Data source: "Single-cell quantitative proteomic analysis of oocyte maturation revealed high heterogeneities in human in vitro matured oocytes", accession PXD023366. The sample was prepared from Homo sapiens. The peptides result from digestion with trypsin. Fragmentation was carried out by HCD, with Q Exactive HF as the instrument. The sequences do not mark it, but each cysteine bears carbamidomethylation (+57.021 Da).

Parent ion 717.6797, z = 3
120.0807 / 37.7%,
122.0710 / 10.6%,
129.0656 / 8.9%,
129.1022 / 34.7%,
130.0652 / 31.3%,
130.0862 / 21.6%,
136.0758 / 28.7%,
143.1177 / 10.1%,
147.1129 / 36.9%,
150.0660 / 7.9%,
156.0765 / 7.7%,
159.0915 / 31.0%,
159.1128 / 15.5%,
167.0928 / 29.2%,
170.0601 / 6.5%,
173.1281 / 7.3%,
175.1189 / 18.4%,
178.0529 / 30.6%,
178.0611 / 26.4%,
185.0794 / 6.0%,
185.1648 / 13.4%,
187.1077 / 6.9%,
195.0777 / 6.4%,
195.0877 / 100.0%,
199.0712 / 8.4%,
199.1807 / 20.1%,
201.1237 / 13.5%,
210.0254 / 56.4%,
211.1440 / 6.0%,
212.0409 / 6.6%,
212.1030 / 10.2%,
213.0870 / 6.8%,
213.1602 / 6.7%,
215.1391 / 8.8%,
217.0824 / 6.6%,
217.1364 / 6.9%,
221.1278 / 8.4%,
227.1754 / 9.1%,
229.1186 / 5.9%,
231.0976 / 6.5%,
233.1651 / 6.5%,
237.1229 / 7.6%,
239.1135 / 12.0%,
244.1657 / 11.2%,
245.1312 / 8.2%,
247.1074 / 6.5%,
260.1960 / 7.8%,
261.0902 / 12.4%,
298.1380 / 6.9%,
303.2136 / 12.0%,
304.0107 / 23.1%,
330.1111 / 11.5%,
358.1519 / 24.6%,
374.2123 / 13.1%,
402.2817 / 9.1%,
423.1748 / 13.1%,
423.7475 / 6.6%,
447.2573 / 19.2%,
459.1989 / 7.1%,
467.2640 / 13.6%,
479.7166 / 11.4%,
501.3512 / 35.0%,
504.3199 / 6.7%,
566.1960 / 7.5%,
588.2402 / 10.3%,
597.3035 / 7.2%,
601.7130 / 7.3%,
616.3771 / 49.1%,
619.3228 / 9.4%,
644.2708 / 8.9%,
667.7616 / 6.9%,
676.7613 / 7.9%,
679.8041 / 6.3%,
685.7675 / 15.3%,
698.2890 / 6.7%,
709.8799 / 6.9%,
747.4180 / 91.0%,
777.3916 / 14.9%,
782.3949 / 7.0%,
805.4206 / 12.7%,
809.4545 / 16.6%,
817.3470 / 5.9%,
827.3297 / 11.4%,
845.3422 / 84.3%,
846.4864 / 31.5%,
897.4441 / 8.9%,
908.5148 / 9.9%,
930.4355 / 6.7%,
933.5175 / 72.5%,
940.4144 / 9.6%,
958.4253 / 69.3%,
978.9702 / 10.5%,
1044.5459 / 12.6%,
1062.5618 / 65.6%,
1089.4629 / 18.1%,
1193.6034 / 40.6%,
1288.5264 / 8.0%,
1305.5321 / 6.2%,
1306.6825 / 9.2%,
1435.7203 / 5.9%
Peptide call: GHYTEGAELMESVMDVVRK [99%]
Mods: none
Theoretical neutral mass: 2150.0136 Da
Backbone bonds with an ion: 16 of 18
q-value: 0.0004
From protein: Tubulin beta-8 chain (TUBB8, Q3ZCM7)
Protein positions: 104-122
Organism: Homo sapiens
Residues the ladder does not order: G1-H2, G6-A7
Ions assigned:
129.0656 internal-GA
129.1022 y1-H2O
130.0862 y1-NH3
136.0758 immonium Y
147.1129 y1
159.1128 internal-SV-CO
167.0928 a2
187.1077 internal-SV
195.0877 b2
199.0712 internal-ES-H2O
213.0870 internal-TE-H2O
217.0824 internal-ES
217.1364 internal-LM-CO
231.0976 internal-TE
245.1312 internal-LM
261.0902 internal-ME
303.2136 y2
358.1519 b3
374.2123 y6++
402.2817 y3
423.1748 b8++
423.7475 y7++
459.1989 b4
467.2640 y8++
479.7166 b9++
501.3512 y4
588.2402 b5
597.3035 y10++
616.3771 y5
644.2708 b12-H2O++
698.2890 b7-H2O
747.4180 y6
782.3949 y14++
817.3470 a8
827.3297 b8-H2O
845.3422 b8
846.4864 y7
897.4441 y16++
930.4355 a9
933.5175 y8
940.4144 b9-H2O
958.4253 b9
978.9702 y17++
1044.5459 y9-H2O
1062.5618 y9
1089.4629 b10
1193.6034 y10
1305.5321 b12
1306.6825 y11
1435.7203 y12